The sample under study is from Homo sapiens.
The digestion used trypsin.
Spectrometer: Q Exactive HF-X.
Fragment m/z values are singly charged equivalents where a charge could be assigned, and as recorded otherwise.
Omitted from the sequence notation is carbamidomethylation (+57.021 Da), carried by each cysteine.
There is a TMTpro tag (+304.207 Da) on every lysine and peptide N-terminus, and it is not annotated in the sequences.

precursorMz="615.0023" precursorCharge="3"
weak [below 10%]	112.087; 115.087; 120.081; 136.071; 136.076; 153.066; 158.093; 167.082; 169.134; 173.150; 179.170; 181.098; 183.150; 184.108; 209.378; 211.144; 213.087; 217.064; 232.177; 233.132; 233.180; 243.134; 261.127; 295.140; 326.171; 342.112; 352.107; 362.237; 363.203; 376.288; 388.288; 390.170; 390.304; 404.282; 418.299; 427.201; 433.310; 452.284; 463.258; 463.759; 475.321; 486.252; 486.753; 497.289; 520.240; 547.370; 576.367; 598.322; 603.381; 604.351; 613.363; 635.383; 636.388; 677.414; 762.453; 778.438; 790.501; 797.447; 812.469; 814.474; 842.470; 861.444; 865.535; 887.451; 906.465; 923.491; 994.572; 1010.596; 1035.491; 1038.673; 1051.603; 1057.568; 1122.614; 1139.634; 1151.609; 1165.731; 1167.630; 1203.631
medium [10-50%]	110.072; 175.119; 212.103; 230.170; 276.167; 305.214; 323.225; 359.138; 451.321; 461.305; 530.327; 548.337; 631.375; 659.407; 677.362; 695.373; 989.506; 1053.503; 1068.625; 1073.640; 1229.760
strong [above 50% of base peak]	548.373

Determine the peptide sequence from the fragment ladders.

The precursor sits at m/z 615.0023 with charge 3+, so the neutral mass is 1841.985 Da.

y ladder from the C-terminus, baseline water + proton = 19.018:
y1 451.321: +432.303 = K(+304.21)
y2 548.373: +97.052 = P
y3 677.414: +129.041 = E
y4 790.501: +113.087 = L/I
Whole peptide (MH+) minus the last y ion: 1052.49 = an unresolved gap

b ladder, read from the N-terminal end, beginning with a proton (1.007):
b1 362.237: +361.230 = G with the terminal +304.21
b2 461.305: +99.068 = V
b3 548.337: +87.032 = S
b4 695.373: +147.036 = M(+15.99)
b6 906.465: +211.092 = a gap, perhaps N + P
b7 1053.503: +147.038 = M(+15.99)

From these steps alone: GVSM[Oxidation]<gap 211.092>M[Oxidation]LEPK. Mass does not tell L from I, so L stands for either.

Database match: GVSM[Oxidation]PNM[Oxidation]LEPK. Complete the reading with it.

Gap 211.092 -> PN (211.096)
Total: 1841.988 Da calculated, 1841.985 Da from the precursor.

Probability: 0.99
Peak labels: [(548.373, "y2"), (695.373, "b4"), (451.321, "y1"), (548.337, "b3"), (212.103, "PN internal"), (461.305, "b2"), (530.327, "b3-H2O"), (677.362, "b4-H2O"), (631.375, "b4-CH4SO"), (305.214, "intact tag"), (989.506, "b7-CH4SO"), (359.138, "M[Oxidation]PN internal"), (659.407, "y3-H2O"), (1053.503, "b7"), (842.470, "b6-CH4SO"), (362.237, "b1"), (184.108, "PN-CO internal"), (433.310, "a2"), (677.414, "y3"), (1035.491, "b7-H2O"), (233.132, "M[Oxidation]L-CO internal"), (790.501, "y4"), (906.465, "b6"), (390.170, "M[Oxidation]LE internal"), (261.127, "M[Oxidation]L internal"), (243.134, "LE internal")]